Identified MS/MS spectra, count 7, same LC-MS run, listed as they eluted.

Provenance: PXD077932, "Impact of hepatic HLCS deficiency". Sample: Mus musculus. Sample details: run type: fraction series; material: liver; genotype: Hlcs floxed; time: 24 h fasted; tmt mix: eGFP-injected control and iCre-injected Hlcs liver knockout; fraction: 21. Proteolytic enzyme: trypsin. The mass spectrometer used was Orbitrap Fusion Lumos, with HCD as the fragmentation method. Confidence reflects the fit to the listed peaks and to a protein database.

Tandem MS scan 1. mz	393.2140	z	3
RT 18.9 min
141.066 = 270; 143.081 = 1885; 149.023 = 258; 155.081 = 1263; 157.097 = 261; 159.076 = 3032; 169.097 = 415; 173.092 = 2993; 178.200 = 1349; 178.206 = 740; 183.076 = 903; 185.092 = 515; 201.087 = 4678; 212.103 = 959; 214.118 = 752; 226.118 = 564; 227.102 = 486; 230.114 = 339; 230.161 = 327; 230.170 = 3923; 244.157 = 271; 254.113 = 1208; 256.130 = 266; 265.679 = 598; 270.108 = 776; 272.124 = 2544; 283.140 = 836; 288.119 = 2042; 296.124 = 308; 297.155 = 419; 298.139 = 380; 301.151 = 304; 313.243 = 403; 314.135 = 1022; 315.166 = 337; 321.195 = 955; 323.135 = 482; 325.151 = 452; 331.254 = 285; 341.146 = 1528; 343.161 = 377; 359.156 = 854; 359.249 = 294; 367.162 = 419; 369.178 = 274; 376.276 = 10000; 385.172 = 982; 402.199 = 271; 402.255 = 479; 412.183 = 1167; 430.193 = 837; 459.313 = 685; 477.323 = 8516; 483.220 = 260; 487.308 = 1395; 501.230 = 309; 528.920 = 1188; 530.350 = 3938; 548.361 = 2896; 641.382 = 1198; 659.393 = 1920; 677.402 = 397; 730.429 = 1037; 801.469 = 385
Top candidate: SAEAAAEATK[+229.1629] (prob. 0.99)
Chemical formula: C46[13C]4H85N12[15N]O19 | Backbone bonds with an ion: 8 of 9 | Protein's organism: Mus musculus | Observed mass: 1176.620 Da
Matched peaks:
141.066 = 270 b2-H2O; 143.081 = 1885 int(AA); 149.023 = 258 unknown; 155.081 = 1263 int(AT-H2O); 157.097 = 261 unknown; 159.076 = 3032 b2; 169.097 = 415 unknown; 173.092 = 2993 int(AT); 178.200 = 1349 unknown; 178.206 = 740 unknown; 183.076 = 903 int(AE-H2O); 185.092 = 515 unknown; 201.087 = 4678 int(AE); 212.103 = 959 unknown; 214.118 = 752 int(AAA); 226.118 = 564 unknown; 227.102 = 486 unknown; 230.114 = 339 unknown; 230.161 = 327 y2-H2O(2+); 230.170 = 3923 tag ion; 244.157 = 271 unknown; 254.113 = 1208 int(AEA-H2O); 256.130 = 266 unknown; 265.679 = 598 y3-H2O(2+); 270.108 = 776 b3-H2O; 272.124 = 2544 int(AEA); 283.140 = 836 unknown; 288.119 = 2042 b3; 296.124 = 308 unknown; 297.155 = 419 unknown; 298.139 = 380 unknown; 301.151 = 304 unknown; 313.243 = 403 unknown; 314.135 = 1022 unknown; 315.166 = 337 unknown; 321.195 = 955 unknown; 323.135 = 482 unknown; 325.151 = 452 unknown; 331.254 = 285 unknown; 341.146 = 1528 b4-H2O; 343.161 = 377 int(AEAA); 359.156 = 854 b4; 359.249 = 294 y1-NH3; 367.162 = 419 unknown; 369.178 = 274 unknown; 376.276 = 10000 y1; 385.172 = 982 unknown; 402.199 = 271 a5; 402.255 = 479 unknown; 412.183 = 1167 b5-H2O; 430.193 = 837 b5; 459.313 = 685 y2-H2O; 477.323 = 8516 y2; 483.220 = 260 b6-H2O; 487.308 = 1395 unknown; 501.230 = 309 b6; 528.920 = 1188 unknown; 530.350 = 3938 y3-H2O; 548.361 = 2896 y3; 641.382 = 1198 unknown; 659.393 = 1920 y4-H2O; 677.402 = 397 y4; 730.429 = 1037 y5-H2O; 801.469 = 385 y6-H2O

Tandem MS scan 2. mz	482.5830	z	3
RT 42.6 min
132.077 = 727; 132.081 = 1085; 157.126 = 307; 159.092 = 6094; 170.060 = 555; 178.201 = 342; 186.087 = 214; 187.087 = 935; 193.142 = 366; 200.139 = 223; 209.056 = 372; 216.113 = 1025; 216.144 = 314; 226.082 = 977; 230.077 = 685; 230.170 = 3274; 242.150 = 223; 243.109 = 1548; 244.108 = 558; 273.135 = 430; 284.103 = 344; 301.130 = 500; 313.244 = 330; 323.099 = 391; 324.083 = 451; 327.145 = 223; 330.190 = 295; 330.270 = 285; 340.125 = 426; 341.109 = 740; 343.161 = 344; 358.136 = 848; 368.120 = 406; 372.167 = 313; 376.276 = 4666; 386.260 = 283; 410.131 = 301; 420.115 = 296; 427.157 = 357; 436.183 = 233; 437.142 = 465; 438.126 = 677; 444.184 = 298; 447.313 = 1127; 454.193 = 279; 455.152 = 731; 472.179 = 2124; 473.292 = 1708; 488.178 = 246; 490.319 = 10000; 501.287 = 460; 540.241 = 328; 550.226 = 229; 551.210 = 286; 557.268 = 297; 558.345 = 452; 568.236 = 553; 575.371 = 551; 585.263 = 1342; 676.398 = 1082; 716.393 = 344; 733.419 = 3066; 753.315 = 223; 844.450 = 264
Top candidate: NQDNLQGWNK[+229.1629] (prob. 0.99)
Chemical formula: C59[13C]4H97N18[15N]O20 | Backbone bonds with an ion: 8 of 9 | Protein's organism: Mus musculus | Observed mass: 1444.727 Da
Matched peaks:
132.077 = 727 unknown; 132.081 = 1085 unknown; 157.126 = 307 unknown; 159.092 = 6094 immonium W; 170.060 = 555 unknown; 178.201 = 342 unknown; 186.087 = 214 int(QG); 187.087 = 935 unknown; 193.142 = 366 unknown; 200.139 = 223 unknown; 209.056 = 372 unknown; 216.113 = 1025 int(GW-CO); 216.144 = 314 unknown; 226.082 = 977 b2-NH3; 230.077 = 685 int(DN); 230.170 = 3274 tag ion; 242.150 = 223 int(LQ); 243.109 = 1548 b2; 244.108 = 558 int(GW); 273.135 = 430 int(WN-CO); 284.103 = 344 unknown; 301.130 = 500 int(WN); 313.244 = 330 unknown; 323.099 = 391 unknown; 324.083 = 451 unknown; 327.145 = 223 unknown; 330.190 = 295 y3-NH3(2+); 330.270 = 285 unknown; 340.125 = 426 b3-H2O; 341.109 = 740 b3-NH3; 343.161 = 344 int(DNL); 358.136 = 848 b3; 368.120 = 406 unknown; 372.167 = 313 int(QGW); 376.276 = 4666 y1; 386.260 = 283 unknown; 410.131 = 301 unknown; 420.115 = 296 unknown; 427.157 = 357 unknown; 436.183 = 233 unknown; 437.142 = 465 unknown; 438.126 = 677 unknown; 444.184 = 298 a4; 447.313 = 1127 unknown; 454.193 = 279 unknown; 455.152 = 731 b4-NH3; 472.179 = 2124 b4; 473.292 = 1708 y2-NH3; 488.178 = 246 unknown; 490.319 = 10000 y2; 501.287 = 460 unknown; 540.241 = 328 unknown; 550.226 = 229 unknown; 551.210 = 286 unknown; 557.268 = 297 a5; 558.345 = 452 unknown; 568.236 = 553 b5-NH3; 575.371 = 551 unknown; 585.263 = 1342 b5; 676.398 = 1082 y3; 716.393 = 344 y4-NH3; 733.419 = 3066 y4; 753.315 = 223 b7-NH3; 844.450 = 264 y5-NH3

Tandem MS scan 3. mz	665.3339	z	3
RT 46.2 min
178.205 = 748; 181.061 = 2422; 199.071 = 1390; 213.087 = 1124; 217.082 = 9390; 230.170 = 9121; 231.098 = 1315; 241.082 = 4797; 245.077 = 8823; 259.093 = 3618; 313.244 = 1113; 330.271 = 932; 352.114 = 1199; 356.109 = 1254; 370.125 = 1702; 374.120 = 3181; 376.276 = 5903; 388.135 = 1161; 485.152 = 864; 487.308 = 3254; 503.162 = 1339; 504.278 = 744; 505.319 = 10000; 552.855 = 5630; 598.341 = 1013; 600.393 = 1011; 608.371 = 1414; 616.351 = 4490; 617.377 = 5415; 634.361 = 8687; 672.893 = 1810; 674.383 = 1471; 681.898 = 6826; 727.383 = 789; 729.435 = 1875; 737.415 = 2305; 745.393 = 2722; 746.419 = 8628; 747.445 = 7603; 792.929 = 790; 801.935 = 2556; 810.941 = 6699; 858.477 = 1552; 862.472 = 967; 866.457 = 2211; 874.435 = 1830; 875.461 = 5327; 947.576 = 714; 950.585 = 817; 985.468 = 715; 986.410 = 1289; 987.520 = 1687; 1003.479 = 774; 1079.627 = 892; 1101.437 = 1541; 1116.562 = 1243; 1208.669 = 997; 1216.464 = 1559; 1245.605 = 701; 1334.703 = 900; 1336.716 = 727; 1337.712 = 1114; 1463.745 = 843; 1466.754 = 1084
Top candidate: DEEEEEEK[+229.1629]LEEK[+229.1629] (prob. 0.99)
Chemical formula: C78[13C]8H138N16[15N]2O35 | Backbone bonds with an ion: 10 of 11 | Protein's organism: Mus musculus | Observed mass: 1992.980 Da
Matched peaks:
178.205 = 748 unknown; 181.061 = 2422 unknown; 199.071 = 1390 unknown; 213.087 = 1124 unknown; 217.082 = 9390 a2; 230.170 = 9121 tag ion; 231.098 = 1315 int(EE-CO); 241.082 = 4797 int(EE-H2O); 245.077 = 8823 b2; 259.093 = 3618 int(EE); 313.244 = 1113 unknown; 330.271 = 932 unknown; 352.114 = 1199 unknown; 356.109 = 1254 b3-H2O; 370.125 = 1702 int(EEE-H2O); 374.120 = 3181 b3; 376.276 = 5903 y1; 388.135 = 1161 int(EEE); 485.152 = 864 b4-H2O; 487.308 = 3254 y2-H2O; 503.162 = 1339 b4; 504.278 = 744 unknown; 505.319 = 10000 y2; 552.855 = 5630 y5(2+); 598.341 = 1013 unknown; 600.393 = 1011 int(EK[+229.1629]L); 608.371 = 1414 y6-H2O(2+); 616.351 = 4490 y3-H2O; 617.377 = 5415 y6(2+); 634.361 = 8687 y3; 672.893 = 1810 y7-H2O(2+); 674.383 = 1471 unknown; 681.898 = 6826 y7(2+); 727.383 = 789 unknown; 729.435 = 1875 y4-H2O; 737.415 = 2305 y8-H2O(2+); 745.393 = 2722 int(EEEK[+229.1629]); 746.419 = 8628 y8(2+); 747.445 = 7603 y4; 792.929 = 790 unknown; 801.935 = 2556 y9-H2O(2+); 810.941 = 6699 y9(2+); 858.477 = 1552 unknown; 862.472 = 967 unknown; 866.457 = 2211 y10-H2O(2+); 874.435 = 1830 unknown; 875.461 = 5327 y10(2+); 947.576 = 714 unknown; 950.585 = 817 unknown; 985.468 = 715 unknown; 986.410 = 1289 unknown; 987.520 = 1687 unknown; 1003.479 = 774 unknown; 1079.627 = 892 unknown; 1101.437 = 1541 unknown; 1116.562 = 1243 unknown; 1208.669 = 997 unknown; 1216.464 = 1559 unknown; 1245.605 = 701 unknown; 1334.703 = 900 unknown; 1336.716 = 727 unknown; 1337.712 = 1114 unknown; 1463.745 = 843 unknown; 1466.754 = 1084 unknown

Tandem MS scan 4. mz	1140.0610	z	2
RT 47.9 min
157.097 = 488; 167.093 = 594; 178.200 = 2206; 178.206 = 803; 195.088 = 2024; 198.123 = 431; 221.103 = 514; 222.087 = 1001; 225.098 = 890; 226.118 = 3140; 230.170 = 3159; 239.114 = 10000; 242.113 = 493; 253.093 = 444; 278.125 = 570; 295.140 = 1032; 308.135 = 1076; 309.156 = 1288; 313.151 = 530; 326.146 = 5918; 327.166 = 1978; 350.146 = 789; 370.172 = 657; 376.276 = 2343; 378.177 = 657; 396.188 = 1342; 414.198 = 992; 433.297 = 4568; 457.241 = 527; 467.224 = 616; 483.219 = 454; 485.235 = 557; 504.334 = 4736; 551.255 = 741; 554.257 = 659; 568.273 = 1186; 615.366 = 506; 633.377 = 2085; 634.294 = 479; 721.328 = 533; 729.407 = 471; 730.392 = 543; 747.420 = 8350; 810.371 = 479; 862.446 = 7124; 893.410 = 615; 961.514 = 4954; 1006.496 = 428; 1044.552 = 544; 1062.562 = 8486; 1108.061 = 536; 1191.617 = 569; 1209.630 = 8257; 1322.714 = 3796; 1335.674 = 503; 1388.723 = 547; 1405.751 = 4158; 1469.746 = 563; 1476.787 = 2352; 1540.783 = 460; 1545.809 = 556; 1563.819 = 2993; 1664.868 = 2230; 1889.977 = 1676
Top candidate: THSPQTSAM[+15.9949]LFTVDNEAGK[+229.1629] (prob. 0.99)
Chemical formula: C94[13C]4H156N25[15N]O34S | Backbone bonds with an ion: 15 of 18 | Protein's organism: Mus musculus | Observed mass: 2278.107 Da
Matched peaks:
157.097 = 488 unknown; 167.093 = 594 unknown; 178.200 = 2206 unknown; 178.206 = 803 unknown; 195.088 = 2024 unknown; 198.123 = 431 int(PQ-CO); 221.103 = 514 b2-H2O; 222.087 = 1001 unknown; 225.098 = 890 int(HS); 226.118 = 3140 int(PQ); 230.170 = 3159 tag ion; 239.114 = 10000 b2; 242.113 = 493 unknown; 253.093 = 444 unknown; 278.125 = 570 unknown; 295.140 = 1032 int(SPQ-H2O); 308.135 = 1076 b3-H2O; 309.156 = 1288 int(PQT-H2O); 313.151 = 530 int(SPQ); 326.146 = 5918 b3; 327.166 = 1978 int(PQT); 350.146 = 789 unknown; 370.172 = 657 unknown; 376.276 = 2343 y1; 378.177 = 657 unknown; 396.188 = 1342 unknown; 414.198 = 992 int(SPQT); 433.297 = 4568 y2; 457.241 = 527 unknown; 467.224 = 616 unknown; 483.219 = 454 unknown; 485.235 = 557 int(PQTSA); 504.334 = 4736 y3; 551.255 = 741 b5; 554.257 = 659 unknown; 568.273 = 1186 unknown; 615.366 = 506 y4-H2O; 633.377 = 2085 y4; 634.294 = 479 b6-H2O; 721.328 = 533 b7-H2O; 729.407 = 471 y5-H2O; 730.392 = 543 y5-NH3; 747.420 = 8350 y5; 810.371 = 479 b8; 862.446 = 7124 y6; 893.410 = 615 b9-CH4SO; 961.514 = 4954 y7; 1006.496 = 428 b10-CH4SO; 1044.552 = 544 y8-H2O; 1062.562 = 8486 y8; 1108.061 = 536 precursor-CH4SO(2+); 1191.617 = 569 y9-H2O; 1209.630 = 8257 y9; 1322.714 = 3796 y10; 1335.674 = 503 unknown; 1388.723 = 547 unknown; 1405.751 = 4158 y11-CH4SO; 1469.746 = 563 y11; 1476.787 = 2352 y12-CH4SO; 1540.783 = 460 y12; 1545.809 = 556 unknown; 1563.819 = 2993 y13-CH4SO; 1664.868 = 2230 y14-CH4SO; 1889.977 = 1676 y16-CH4SO

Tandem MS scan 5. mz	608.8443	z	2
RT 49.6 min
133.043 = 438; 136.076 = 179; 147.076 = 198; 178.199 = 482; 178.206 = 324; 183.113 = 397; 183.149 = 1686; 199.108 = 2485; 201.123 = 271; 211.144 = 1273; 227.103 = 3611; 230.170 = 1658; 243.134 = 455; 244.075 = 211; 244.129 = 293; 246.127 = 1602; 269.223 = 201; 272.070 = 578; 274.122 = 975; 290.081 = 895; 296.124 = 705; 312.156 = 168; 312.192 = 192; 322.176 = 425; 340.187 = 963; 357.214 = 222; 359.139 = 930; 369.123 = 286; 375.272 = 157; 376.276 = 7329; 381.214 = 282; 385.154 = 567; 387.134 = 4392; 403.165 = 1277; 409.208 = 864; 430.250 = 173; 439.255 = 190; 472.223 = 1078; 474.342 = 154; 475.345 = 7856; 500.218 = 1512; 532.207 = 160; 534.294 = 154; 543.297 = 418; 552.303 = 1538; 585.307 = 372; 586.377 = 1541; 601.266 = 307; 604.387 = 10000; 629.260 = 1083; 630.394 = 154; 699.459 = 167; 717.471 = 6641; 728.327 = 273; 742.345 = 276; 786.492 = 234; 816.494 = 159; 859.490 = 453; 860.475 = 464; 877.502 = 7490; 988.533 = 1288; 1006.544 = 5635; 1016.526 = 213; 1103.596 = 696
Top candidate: LPEC[+57.0215]LEVK[+229.1629] (prob. 0.99)
Chemical formula: C51[13C]4H94N11[15N]O16S | Backbone bonds with an ion: 7 of 7 | Observed mass: 1215.674 Da
Matched peaks:
133.043 = 438 immonium C(cam); 136.076 = 179 unknown; 147.076 = 198 unknown; 178.199 = 482 unknown; 178.206 = 324 unknown; 183.113 = 397 unknown; 183.149 = 1686 a2; 199.108 = 2485 int(PE-CO); 201.123 = 271 unknown; 211.144 = 1273 b2; 227.103 = 3611 int(PE); 230.170 = 1658 tag ion; 243.134 = 455 int(LE); 244.075 = 211 unknown; 244.129 = 293 unknown; 246.127 = 1602 int(C[+57.0215]L-CO); 269.223 = 201 unknown; 272.070 = 578 int(EC[+57.0215]-H2O); 274.122 = 975 int(C[+57.0215]L); 290.081 = 895 int(EC[+57.0215]); 296.124 = 705 unknown; 312.156 = 168 unknown; 312.192 = 192 a3; 322.176 = 425 b3-H2O; 340.187 = 963 b3; 357.214 = 222 unknown; 359.139 = 930 unknown; 369.123 = 286 int(PEC[+57.0215]-H2O); 375.272 = 157 unknown; 376.276 = 7329 y1; 381.214 = 282 unknown; 385.154 = 567 int(EC[+57.0215]L-H2O); 387.134 = 4392 int(PEC[+57.0215]); 403.165 = 1277 int(EC[+57.0215]L); 409.208 = 864 unknown; 430.250 = 173 y5-H2O(2+); 439.255 = 190 y5(2+); 472.223 = 1078 a4; 474.342 = 154 unknown; 475.345 = 7856 y2; 500.218 = 1512 b4; 532.207 = 160 int(EC[+57.0215]LE); 534.294 = 154 unknown; 543.297 = 418 y7-H2O(2+); 552.303 = 1538 y7(2+); 585.307 = 372 unknown; 586.377 = 1541 y3-H2O; 601.266 = 307 unknown; 604.387 = 10000 y3; 629.260 = 1083 int(PEC[+57.0215]LE); 630.394 = 154 unknown; 699.459 = 167 y4-H2O; 717.471 = 6641 y4; 728.327 = 273 int(PEC[+57.0215]LEV); 742.345 = 276 b6; 786.492 = 234 unknown; 816.494 = 159 unknown; 859.490 = 453 y5-H2O; 860.475 = 464 y5-NH3; 877.502 = 7490 y5; 988.533 = 1288 y6-H2O; 1006.544 = 5635 y6; 1016.526 = 213 unknown; 1103.596 = 696 y7

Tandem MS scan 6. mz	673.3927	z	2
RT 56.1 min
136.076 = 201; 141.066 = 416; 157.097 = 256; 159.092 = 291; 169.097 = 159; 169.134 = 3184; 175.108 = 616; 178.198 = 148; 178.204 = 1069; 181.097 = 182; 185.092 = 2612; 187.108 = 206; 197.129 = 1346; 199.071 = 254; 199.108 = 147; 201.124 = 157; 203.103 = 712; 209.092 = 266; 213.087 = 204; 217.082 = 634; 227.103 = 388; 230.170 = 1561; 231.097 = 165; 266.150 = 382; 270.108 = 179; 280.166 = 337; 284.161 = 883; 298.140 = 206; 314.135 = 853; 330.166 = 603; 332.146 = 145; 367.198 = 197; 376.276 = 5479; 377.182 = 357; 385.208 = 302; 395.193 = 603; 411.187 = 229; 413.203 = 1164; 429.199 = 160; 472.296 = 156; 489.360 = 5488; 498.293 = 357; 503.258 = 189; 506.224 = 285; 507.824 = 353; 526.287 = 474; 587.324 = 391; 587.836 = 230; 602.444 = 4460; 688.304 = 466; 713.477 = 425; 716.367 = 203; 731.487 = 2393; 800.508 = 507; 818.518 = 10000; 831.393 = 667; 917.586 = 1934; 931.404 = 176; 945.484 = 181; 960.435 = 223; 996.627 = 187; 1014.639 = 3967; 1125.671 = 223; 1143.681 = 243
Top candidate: TTEPVSELLK[+229.1629] (prob. 0.99)
Chemical formula: C57[13C]4H105N12[15N]O20 | Backbone bonds with an ion: 8 of 9 | Protein's organism: Mus musculus | Observed mass: 1344.771 Da
Matched peaks:
136.076 = 201 unknown; 141.066 = 416 unknown; 157.097 = 256 unknown; 159.092 = 291 unknown; 169.097 = 159 int(VS-H2O); 169.134 = 3184 int(PV-CO); 175.108 = 616 a2; 178.198 = 148 unknown; 178.204 = 1069 unknown; 181.097 = 182 unknown; 185.092 = 2612 b2-H2O; 187.108 = 206 int(VS); 197.129 = 1346 int(PV); 199.071 = 254 int(SE-H2O); 199.108 = 147 int(EP-CO); 201.124 = 157 unknown; 203.103 = 712 b2; 209.092 = 266 int(EP-H2O); 213.087 = 204 int(TE-H2O); 217.082 = 634 int(SE); 227.103 = 388 int(EP); 230.170 = 1561 tag ion; 231.097 = 165 int(TE); 266.150 = 382 int(PVS-H2O); 270.108 = 179 unknown; 280.166 = 337 unknown; 284.161 = 883 int(PVS); 298.140 = 206 unknown; 314.135 = 853 b3-H2O; 330.166 = 603 int(SEL); 332.146 = 145 b3; 367.198 = 197 unknown; 376.276 = 5479 y1; 377.182 = 357 unknown; 385.208 = 302 unknown; 395.193 = 603 unknown; 411.187 = 229 b4-H2O; 413.203 = 1164 int(EPVS); 429.199 = 160 b4; 472.296 = 156 unknown; 489.360 = 5488 y2; 498.293 = 357 unknown; 503.258 = 189 unknown; 506.224 = 285 unknown; 507.824 = 353 y7(2+); 526.287 = 474 int(PVSEL); 587.324 = 391 unknown; 587.836 = 230 unknown; 602.444 = 4460 y3; 688.304 = 466 unknown; 713.477 = 425 y4-H2O; 716.367 = 203 unknown; 731.487 = 2393 y4; 800.508 = 507 y5-H2O; 818.518 = 10000 y5; 831.393 = 667 unknown; 917.586 = 1934 y6; 931.404 = 176 unknown; 945.484 = 181 unknown; 960.435 = 223 unknown; 996.627 = 187 y7-H2O; 1014.639 = 3967 y7; 1125.671 = 223 y8-H2O; 1143.681 = 243 y8

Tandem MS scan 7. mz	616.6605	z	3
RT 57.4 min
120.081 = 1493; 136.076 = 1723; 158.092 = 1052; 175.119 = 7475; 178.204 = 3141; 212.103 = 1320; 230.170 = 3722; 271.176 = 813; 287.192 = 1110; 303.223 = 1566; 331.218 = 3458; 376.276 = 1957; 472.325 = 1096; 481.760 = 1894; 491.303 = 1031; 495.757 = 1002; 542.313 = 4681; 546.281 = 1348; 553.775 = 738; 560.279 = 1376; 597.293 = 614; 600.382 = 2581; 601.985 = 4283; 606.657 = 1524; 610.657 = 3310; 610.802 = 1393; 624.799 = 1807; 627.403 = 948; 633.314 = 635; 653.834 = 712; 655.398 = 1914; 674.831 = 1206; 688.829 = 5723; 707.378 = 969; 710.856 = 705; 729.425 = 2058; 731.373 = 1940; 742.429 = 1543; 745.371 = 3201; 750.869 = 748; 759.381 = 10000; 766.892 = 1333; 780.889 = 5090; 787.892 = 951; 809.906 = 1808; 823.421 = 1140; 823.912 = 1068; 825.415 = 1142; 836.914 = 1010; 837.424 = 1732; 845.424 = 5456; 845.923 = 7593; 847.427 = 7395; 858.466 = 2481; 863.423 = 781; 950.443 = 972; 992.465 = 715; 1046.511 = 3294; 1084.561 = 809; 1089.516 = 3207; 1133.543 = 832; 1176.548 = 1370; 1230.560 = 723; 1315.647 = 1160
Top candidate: [+229.1629]-TPNLSPEEEQLALR + a sodium ion in place of a proton (+21.982 Da) (site open) (prob. 0.90)
Protein's organism: Mus musculus | Observed mass: 1846.960 Da
Matched peaks:
120.081 = 1493 unknown; 136.076 = 1723 unknown; 158.092 = 1052 y1-NH3; 175.119 = 7475 y1; 178.204 = 3141 unknown; 212.103 = 1320 unknown; 230.170 = 3722 tag ion; 271.176 = 813 y2-NH3; 287.192 = 1110 unknown; 303.223 = 1566 a1; 331.218 = 3458 b1; 376.276 = 1957 unknown; 472.325 = 1096 y4; 481.760 = 1894 unknown; 491.303 = 1031 unknown; 495.757 = 1002 unknown; 542.313 = 4681 b3; 546.281 = 1348 unknown; 553.775 = 738 y9(2+); 560.279 = 1376 unknown; 597.293 = 614 y10(2+); 600.382 = 2581 y5; 601.985 = 4283 unknown; 606.657 = 1524 unknown; 610.657 = 3310 precursor-H2O(3+); 610.802 = 1393 unknown; 624.799 = 1807 unknown; 627.403 = 948 a4; 633.314 = 635 unknown; 653.834 = 712 y11(2+); 655.398 = 1914 b4; 674.831 = 1206 unknown; 688.829 = 5723 unknown; 707.378 = 969 unknown; 710.856 = 705 y12(2+); 729.425 = 2058 y6; 731.373 = 1940 unknown; 742.429 = 1543 b5; 745.371 = 3201 unknown; 750.869 = 748 y13-NH3(2+); 759.381 = 10000 y13(2+); 766.892 = 1333 unknown; 780.889 = 5090 unknown; 787.892 = 951 unknown; 809.906 = 1808 unknown; 823.421 = 1140 unknown; 823.912 = 1068 unknown; 825.415 = 1142 unknown; 836.914 = 1010 unknown; 837.424 = 1732 unknown; 845.424 = 5456 unknown; 845.923 = 7593 unknown; 847.427 = 7395 unknown; 858.466 = 2481 y7; 863.423 = 781 unknown; 950.443 = 972 unknown; 992.465 = 715 y8-NH3; 1046.511 = 3294 unknown; 1084.561 = 809 unknown; 1089.516 = 3207 y9-NH3; 1133.543 = 832 unknown; 1176.548 = 1370 y10-NH3; 1230.560 = 723 unknown; 1315.647 = 1160 unknown